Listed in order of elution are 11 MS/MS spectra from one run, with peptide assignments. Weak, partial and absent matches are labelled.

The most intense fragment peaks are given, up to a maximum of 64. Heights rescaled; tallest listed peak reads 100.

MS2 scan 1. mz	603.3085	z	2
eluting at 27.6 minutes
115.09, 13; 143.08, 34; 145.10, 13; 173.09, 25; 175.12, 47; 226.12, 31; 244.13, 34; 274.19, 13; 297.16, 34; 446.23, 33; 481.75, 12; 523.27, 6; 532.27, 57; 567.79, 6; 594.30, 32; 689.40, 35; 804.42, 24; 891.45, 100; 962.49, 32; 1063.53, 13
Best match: AATASDSEAVKR, firm, 99%
Modified residues: none | Formula: C48H84N16O20 | Neutral mass: 1204.602 Da
Fragment matches:
m/z 115.09: a2
m/z 143.08: b2
m/z 145.10: int AT-CO
m/z 173.09: int AT
m/z 175.12: y1
m/z 226.12: b3-H2O
m/z 244.13: b3
m/z 297.16: b4-H2O
m/z 446.23: y8^2
m/z 481.75: y9^2
m/z 523.27: y10-H2O^2
m/z 532.27: y10^2
m/z 567.79: y11^2
m/z 594.30: p-H2O^2
m/z 689.40: y6
m/z 804.42: y7
m/z 891.45: y8
m/z 962.49: y9
m/z 1063.53: y10

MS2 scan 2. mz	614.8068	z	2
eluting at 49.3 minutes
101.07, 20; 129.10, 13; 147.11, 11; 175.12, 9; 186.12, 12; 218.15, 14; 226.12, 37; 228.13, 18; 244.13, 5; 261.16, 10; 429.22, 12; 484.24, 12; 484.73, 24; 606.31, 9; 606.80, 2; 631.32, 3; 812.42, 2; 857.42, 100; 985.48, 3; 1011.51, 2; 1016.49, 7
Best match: GSVQPEHTFAR, good, 90%
Modified residues: none | Formula: C53H81N17O17 | Neutral mass: 1227.599 Da
Fragment matches:
m/z 101.07: imm(Q)
m/z 175.12: y1
m/z 226.12: b3-H2O
m/z 228.13: int VQ
m/z 244.13: b3
m/z 429.22: y7^2
m/z 484.24: y8-H2O^2
m/z 484.73: y8-NH3^2
m/z 631.32: y5
m/z 857.42: y7
m/z 985.48: y8

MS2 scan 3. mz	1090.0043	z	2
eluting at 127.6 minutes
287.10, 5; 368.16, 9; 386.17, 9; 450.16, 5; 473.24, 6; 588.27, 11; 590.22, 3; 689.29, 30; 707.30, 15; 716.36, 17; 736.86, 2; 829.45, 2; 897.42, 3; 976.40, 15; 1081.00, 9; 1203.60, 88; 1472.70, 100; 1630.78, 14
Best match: VGGGDYGTPGDPNYIKDYYK, good, 90%
Modified residues: none | Formula: C99H139N23O33 | Neutral mass: 2177.994 Da
Fragment matches:
m/z 287.10: int GGGD
m/z 368.16: b5-H2O
m/z 386.17: b5
m/z 473.24: y3
m/z 588.27: y4
m/z 689.29: b8-H2O
m/z 707.30: b8
m/z 716.36: y5
m/z 736.86: y12^2
m/z 829.45: y6
m/z 897.42: y15^2
m/z 976.40: b11
m/z 1081.00: p-H2O^2
m/z 1203.60: y9
m/z 1472.70: y12
m/z 1630.78: y14

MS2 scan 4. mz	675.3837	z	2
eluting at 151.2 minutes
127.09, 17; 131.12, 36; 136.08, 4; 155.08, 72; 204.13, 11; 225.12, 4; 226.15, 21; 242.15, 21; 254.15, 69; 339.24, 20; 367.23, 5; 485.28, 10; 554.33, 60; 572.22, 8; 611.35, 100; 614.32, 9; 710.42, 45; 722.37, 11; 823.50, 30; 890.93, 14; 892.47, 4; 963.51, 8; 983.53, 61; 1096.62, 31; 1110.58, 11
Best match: GPVLC[Carbamidomethyl]LVGPPGVGK, firm, 99%
Modified residues: carbamidomethylation on C5 | Formula: C61H104N16O16S | Neutral mass: 1348.753 Da
Fragment matches:
m/z 127.09: a2
m/z 155.08: b2
m/z 204.13: y2
m/z 226.15: a3
m/z 254.15: b3
m/z 339.24: a4
m/z 367.23: b4
m/z 554.33: y6
m/z 611.35: y7
m/z 710.42: y8
m/z 823.50: y9
m/z 983.53: y10
m/z 1096.62: y11
Apparently also in the isolation window: LQPTEEDVFAAVSHVHSR, charge 3, m/z 674.67; its peaks: b2 242.15, y6 722.37, y8 892.47, y9 963.51, y10 1110.58

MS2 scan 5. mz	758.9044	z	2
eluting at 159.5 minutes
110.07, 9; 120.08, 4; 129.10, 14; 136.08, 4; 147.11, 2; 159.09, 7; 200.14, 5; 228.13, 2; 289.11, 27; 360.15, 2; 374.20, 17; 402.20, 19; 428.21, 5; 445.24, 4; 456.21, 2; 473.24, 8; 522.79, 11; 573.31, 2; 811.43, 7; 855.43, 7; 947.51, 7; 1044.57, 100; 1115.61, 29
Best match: SSNIAPPALFIGDSK, good, 90%
Modified residues: none | Formula: C68H109N17O22 | Neutral mass: 1515.794 Da
Fragment matches:
m/z 120.08: imm(F)
m/z 129.10: y1-H2O
m/z 147.11: y1
m/z 200.14: int NI-CO
m/z 228.13: int NI
m/z 289.11: b3
m/z 374.20: a4
m/z 402.20: b4
m/z 445.24: a5
m/z 456.21: b5-NH3
m/z 473.24: b5
m/z 522.79: y10^2
m/z 947.51: y9
m/z 1044.57: y10
m/z 1115.61: y11

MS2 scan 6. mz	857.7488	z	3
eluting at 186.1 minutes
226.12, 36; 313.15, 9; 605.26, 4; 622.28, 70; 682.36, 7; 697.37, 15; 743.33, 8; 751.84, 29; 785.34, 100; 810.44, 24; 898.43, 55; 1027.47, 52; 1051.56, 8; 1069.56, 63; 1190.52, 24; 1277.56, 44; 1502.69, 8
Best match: KPADWVITGTPQSYEIYGC[Carbamidomethyl]MVR, good, 90%
Modified residues: carbamidomethylation on C19 | Formula: C115H175N29O34S2 | Neutral mass: 2570.225 Da
Fragment matches:
m/z 226.12: int PQ
m/z 313.15: int PQS
m/z 605.26: y5-NH3
m/z 622.28: y5
m/z 682.36: b13-H2O^2
m/z 697.37: b6
m/z 743.33: y12-NH3^2
m/z 751.84: y12^2
m/z 785.34: y6
m/z 810.44: b7
m/z 898.43: y7
m/z 1027.47: y8
m/z 1051.56: b10-H2O
m/z 1069.56: b10
m/z 1190.52: y9
m/z 1277.56: y10
m/z 1502.69: y12

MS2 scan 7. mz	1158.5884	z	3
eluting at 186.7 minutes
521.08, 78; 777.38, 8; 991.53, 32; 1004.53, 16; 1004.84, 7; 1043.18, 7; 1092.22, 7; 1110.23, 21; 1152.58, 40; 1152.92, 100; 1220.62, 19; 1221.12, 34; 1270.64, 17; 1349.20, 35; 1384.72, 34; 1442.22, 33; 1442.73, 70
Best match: LSFDKDAGTVTLEDNGIGMSREDVIAHLGTIAK, tentative, 60%
Neutral mass: 3472.743 Da
Fragment matches:
m/z 777.38: b7
m/z 991.53: y19^2
m/z 1152.58: p-H2O^3
m/z 1152.92: p-NH3^3
m/z 1349.20: y26^2
m/z 1384.72: y27^2
m/z 1442.22: y28^2
m/z 1442.73: y28^2 M+1

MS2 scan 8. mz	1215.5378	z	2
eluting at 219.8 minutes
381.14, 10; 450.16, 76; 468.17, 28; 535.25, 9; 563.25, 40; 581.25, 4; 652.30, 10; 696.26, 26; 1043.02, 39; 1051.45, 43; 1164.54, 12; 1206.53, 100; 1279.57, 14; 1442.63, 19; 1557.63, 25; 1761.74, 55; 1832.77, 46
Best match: QPDGSIAGFDYDIGNALC[Carbamidomethyl]EEMK, good, 90%
Modified residues: carbamidomethylation on C18 | Formula: C103H156N26O38S2 | Neutral mass: 2429.061 Da
Fragment matches:
m/z 381.14: b4-NH3
m/z 468.17: b5-NH3
m/z 581.25: b6-NH3
m/z 652.30: b7-NH3
m/z 696.26: y5
m/z 1051.45: y9
m/z 1164.54: y10
m/z 1206.53: p-H2O^2
m/z 1279.57: y11
m/z 1442.63: y12
m/z 1557.63: y13
m/z 1761.74: y15
m/z 1832.77: y16

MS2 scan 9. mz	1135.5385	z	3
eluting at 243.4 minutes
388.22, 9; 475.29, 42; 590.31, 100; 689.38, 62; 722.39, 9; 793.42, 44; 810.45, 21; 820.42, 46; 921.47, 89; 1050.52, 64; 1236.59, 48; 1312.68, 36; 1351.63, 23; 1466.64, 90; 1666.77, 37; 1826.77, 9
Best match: GLVNNAGLALGVDAAQNC[Carbamidomethyl]SLDDWETMVDTNIK, good, 90%
Modified residues: carbamidomethylation on C18 | Formula: C143H230N40O52S2 | Neutral mass: 3403.594 Da
Fragment matches:
m/z 475.29: y4
m/z 590.31: y5
m/z 689.38: y6
m/z 722.39: b8-NH3
m/z 793.42: b9-NH3
m/z 810.45: b9
m/z 820.42: y7
m/z 921.47: y8
m/z 1050.52: y9
m/z 1236.59: y10
m/z 1351.63: y11
m/z 1466.64: y12
m/z 1666.77: y14
m/z 1826.77: y15

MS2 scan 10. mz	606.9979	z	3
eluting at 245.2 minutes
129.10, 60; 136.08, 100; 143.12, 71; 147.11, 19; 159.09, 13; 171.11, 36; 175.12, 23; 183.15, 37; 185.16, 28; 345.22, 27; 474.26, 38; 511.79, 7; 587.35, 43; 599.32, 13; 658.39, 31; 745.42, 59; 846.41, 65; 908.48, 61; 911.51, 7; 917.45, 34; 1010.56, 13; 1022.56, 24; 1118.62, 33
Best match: SGMGVGVLPIYSAIEGLR, good, 90%
Modified residues: none | Formula: C81H135N21O24S | Neutral mass: 1817.972 Da
Fragment matches:
m/z 136.08: imm(Y)
m/z 143.12: int GL-CO
m/z 171.11: int GL
m/z 175.12: y1
m/z 345.22: y3
m/z 474.26: y4
m/z 587.35: y5
m/z 658.39: y6
m/z 745.42: y7
m/z 908.48: y8
m/z 911.51: b10
m/z 1118.62: y10

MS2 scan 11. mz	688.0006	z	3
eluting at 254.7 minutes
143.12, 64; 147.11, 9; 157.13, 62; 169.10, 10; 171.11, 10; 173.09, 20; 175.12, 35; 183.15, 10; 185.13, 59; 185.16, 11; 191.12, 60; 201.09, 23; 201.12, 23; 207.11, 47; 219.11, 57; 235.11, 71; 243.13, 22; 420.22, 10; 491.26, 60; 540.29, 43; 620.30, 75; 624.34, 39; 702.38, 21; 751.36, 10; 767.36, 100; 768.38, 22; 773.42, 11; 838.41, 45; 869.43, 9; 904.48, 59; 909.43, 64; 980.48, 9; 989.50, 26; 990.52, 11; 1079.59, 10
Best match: AYSDNALLSFAAAFEATGSR, good, 90%
Modified residues: none | Formula: C91H136N24O31 | Neutral mass: 2060.980 Da
Fragment matches:
m/z 157.13: int AL-CO
m/z 173.09: int AT
m/z 175.12: y1
m/z 185.13: int AL
m/z 191.12: int FA-CO
m/z 201.09: int EA
m/z 201.12: int LS
m/z 207.11: a2
m/z 219.11: int FA
m/z 235.11: b2
m/z 420.22: y4
m/z 491.26: y5
m/z 620.30: y6
m/z 767.36: y7
m/z 838.41: y8
m/z 909.43: y9
m/z 980.48: y10

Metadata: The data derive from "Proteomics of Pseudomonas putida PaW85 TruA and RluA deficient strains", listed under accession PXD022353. Sample species: Pseudomonas putida KT2440. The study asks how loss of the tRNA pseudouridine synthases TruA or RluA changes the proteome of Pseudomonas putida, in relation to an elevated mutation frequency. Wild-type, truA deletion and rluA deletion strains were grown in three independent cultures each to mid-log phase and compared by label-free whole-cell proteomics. Conditions of this sample: strain: PaW85 (KT2440 isogenic); material: whole cells; genotype: wild type; medium: M9 glucose + casamino acids; time: mid-log phase. The digest was prepared with trypsin. What were the spectra measured on? LTQ Orbitrap XL.